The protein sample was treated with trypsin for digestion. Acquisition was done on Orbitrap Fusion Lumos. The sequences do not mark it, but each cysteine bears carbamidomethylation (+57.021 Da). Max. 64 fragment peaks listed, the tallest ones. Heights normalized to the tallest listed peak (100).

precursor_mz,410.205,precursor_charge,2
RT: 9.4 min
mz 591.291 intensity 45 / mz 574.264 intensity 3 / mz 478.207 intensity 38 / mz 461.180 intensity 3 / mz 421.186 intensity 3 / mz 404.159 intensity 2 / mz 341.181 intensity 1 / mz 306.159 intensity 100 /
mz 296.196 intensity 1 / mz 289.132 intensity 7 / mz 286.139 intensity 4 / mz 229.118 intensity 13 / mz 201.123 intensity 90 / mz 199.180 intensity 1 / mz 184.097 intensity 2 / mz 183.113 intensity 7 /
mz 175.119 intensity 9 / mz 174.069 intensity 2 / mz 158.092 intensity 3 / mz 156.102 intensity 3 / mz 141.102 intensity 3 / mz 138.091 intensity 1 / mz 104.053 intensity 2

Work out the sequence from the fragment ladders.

The precursor m/z of 410.205 at charge 2+ translates to a neutral mass of 818.395 Da.

y series, C-terminal residue first, counted from water plus a proton (19.018):
y1 175.119: +156.101 = R
y2 306.159: +131.040 = M
y3 421.186: +115.027 = D
y4 478.207: +57.021 = G
y5 591.291: +113.084 = L/I
Step from the last y ion to MH+: 228.11 = perhaps D + L/I, or E + V, or M + P (order unknown)

These steps get as far as (228.11 Da)LGDMR, leaving the gaps open. Read L as L or I.

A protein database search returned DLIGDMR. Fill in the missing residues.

DL weighs 228.111, for the gap of 228.11.
Peptide mass: 818.396 Da (calculated).

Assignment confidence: 99%
Ion assignments:
- 104.053: imm(M)
- 158.092: y1-NH3
- 175.119: y1
- 201.123: a2
- 229.118: b2
- 286.139: int(IGD)
- 289.132: y2-NH3
- 306.159: y2
- 404.159: y3-NH3
- 421.186: y3
- 461.180: y4-NH3
- 478.207: y4
- 574.264: y5-NH3
- 591.291: y5